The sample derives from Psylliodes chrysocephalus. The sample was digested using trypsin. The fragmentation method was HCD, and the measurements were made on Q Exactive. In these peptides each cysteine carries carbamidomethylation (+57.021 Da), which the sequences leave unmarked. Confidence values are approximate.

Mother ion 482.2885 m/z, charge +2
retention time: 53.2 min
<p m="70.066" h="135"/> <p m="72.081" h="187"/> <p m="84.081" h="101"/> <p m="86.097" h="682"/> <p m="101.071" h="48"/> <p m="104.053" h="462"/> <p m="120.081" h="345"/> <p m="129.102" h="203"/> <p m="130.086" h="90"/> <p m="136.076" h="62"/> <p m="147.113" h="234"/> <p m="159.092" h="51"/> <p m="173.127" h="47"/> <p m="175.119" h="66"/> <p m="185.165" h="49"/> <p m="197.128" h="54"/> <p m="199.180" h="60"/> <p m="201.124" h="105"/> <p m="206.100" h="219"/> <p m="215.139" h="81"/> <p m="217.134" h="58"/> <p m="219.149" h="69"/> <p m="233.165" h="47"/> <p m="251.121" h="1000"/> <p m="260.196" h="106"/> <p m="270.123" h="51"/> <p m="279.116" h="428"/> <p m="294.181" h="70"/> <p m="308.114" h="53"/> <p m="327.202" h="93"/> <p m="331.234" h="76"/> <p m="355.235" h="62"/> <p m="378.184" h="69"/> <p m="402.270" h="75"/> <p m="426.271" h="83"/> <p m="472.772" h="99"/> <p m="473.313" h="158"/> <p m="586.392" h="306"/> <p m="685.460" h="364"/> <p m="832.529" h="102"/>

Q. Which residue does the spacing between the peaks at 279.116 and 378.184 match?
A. With a residue mass of 99.068, valine (V) matches the gap of 99.068.

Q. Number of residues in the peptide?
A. Residues: 9.

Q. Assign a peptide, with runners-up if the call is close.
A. MFVLAAALK (very high, 99%)

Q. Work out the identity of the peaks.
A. [(72.081, "imm V"), (84.081, "imm K-NH3"), (86.097, "imm L/I"), (104.053, "imm M"), (120.081, "imm F"), (129.102, "y(1)-H2O"), (130.086, "y(1)-NH3"), (147.113, "y(1)"), (251.121, "a(2)"), (260.196, "y(2)"), (279.116, "b(2)"), (327.202, "internal LAAA"), (331.234, "y(3)"), (355.235, "internal VLAA"), (378.184, "b(3)"), (402.270, "y(4)"), (473.313, "y(5)"), (586.392, "y(6)"), (685.460, "y(7)"), (832.529, "y(8)")]

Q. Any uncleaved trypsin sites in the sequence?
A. The peptide contains none.

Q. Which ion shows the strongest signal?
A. Ion: a(2). m/z: 251.121. Corresponds to the first 2 residues (MF), charge 1+, minus CO.